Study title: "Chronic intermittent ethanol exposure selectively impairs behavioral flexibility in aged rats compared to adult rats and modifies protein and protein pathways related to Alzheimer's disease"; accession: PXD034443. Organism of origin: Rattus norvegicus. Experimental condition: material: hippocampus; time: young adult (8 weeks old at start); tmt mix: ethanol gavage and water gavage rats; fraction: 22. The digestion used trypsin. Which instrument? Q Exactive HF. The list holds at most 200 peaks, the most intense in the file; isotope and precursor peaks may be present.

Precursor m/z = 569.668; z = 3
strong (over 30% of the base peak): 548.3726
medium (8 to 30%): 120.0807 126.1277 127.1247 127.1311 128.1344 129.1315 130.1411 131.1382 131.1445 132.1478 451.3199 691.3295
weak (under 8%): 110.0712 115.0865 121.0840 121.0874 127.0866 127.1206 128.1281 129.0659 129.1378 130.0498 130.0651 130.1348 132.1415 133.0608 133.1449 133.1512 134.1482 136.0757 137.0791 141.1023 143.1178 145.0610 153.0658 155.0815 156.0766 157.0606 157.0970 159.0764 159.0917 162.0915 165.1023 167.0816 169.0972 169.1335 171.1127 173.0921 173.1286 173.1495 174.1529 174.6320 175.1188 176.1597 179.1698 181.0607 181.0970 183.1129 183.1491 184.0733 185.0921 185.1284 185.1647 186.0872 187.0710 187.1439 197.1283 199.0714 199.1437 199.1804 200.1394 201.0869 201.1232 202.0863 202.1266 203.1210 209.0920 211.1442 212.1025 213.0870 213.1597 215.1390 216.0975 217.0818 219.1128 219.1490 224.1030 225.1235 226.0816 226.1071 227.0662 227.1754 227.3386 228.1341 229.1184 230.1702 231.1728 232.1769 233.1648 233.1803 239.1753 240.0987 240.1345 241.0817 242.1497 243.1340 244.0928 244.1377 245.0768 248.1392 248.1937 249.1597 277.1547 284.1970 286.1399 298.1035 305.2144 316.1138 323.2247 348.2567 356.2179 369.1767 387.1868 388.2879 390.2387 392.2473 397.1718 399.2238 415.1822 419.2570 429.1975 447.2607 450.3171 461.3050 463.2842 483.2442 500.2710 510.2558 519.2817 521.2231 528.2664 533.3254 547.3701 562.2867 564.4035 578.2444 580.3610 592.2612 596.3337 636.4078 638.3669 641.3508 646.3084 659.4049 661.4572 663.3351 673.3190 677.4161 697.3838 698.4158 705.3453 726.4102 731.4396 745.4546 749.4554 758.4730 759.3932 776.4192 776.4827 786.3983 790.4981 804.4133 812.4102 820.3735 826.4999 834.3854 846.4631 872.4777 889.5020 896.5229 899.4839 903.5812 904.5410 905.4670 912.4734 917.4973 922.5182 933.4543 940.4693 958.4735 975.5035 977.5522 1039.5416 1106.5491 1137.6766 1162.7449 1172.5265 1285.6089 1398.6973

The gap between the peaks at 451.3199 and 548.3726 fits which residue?
For a gap of 97.0527, the match is proline (P), with residue mass 97.0528.

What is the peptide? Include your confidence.
EDAVLYLLEIPK[+304.2071] (confidence 99%)

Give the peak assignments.
- tag reporter, 126.1277
- tag reporter, 127.1206
- tag reporter, 127.1247
- tag reporter, 127.1311
- tag reporter, 128.1281
- tag reporter, 128.1344
- tag reporter, 129.1315
- tag reporter, 129.1378
- tag reporter, 130.1348
- tag reporter, 130.1411
- tag reporter, 131.1382
- tag reporter, 131.1445
- tag reporter, 132.1415
- tag reporter, 132.1478
- tag reporter, 133.1449
- tag reporter, 133.1512
- tag reporter, 134.1482
- imm(Y), 136.0757
- imm(Y) iso1, 137.0791
- internal AV-CO, 143.1178
- internal DA-CO, 159.0764
- internal AV, 171.1127
- internal IP-CO, 183.1491
- internal VL-CO, 185.1647
- internal DA, 187.0710
- internal LL-CO, 199.1804
- internal IP, 211.1442
- internal VL, 213.1597
- internal LE-CO, 215.1390
- a2, 217.0818
- internal LE-H2O, 225.1235
- b2-H2O, 227.0662
- internal LL, 227.1754
- internal LE, 243.1340
- internal LE iso1, 244.1377
- b2, 245.0768
- internal LY-CO, 249.1597
- internal LY, 277.1547
- internal AVL, 284.1970
- internal DAV, 286.1399
- b3-H2O, 298.1035
- tag ion, 305.2144
- b3, 316.1138
- internal LLE, 356.2179
- a4, 387.1868
- internal LYL, 390.2387
- b4-H2O, 397.1718
- internal DAVL, 399.2238
- b4, 415.1822
- internal AVLY, 447.2607
- y1, 451.3199
- a5, 500.2710
- b5-H2O, 510.2558
- internal YLLE, 519.2817
- b5, 528.2664
- y2, 548.3726
- y3, 661.4572
- a6, 663.3351
- b6-H2O, 673.3190
- b6, 691.3295
- a7, 776.4192
- b7-H2O, 786.3983
- y4, 790.4981
- b7, 804.4133
- a8, 889.5020
- b8-H2O, 899.4839
- y5, 903.5812
- b8, 917.4973

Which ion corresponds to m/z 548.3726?
At m/z 548.3726 the ion is y2, which denotes the last 2 residues (PK), charge 1+.

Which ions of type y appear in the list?
y1, y2, y3, y4 and y5.

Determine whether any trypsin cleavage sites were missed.
Zero missed sites.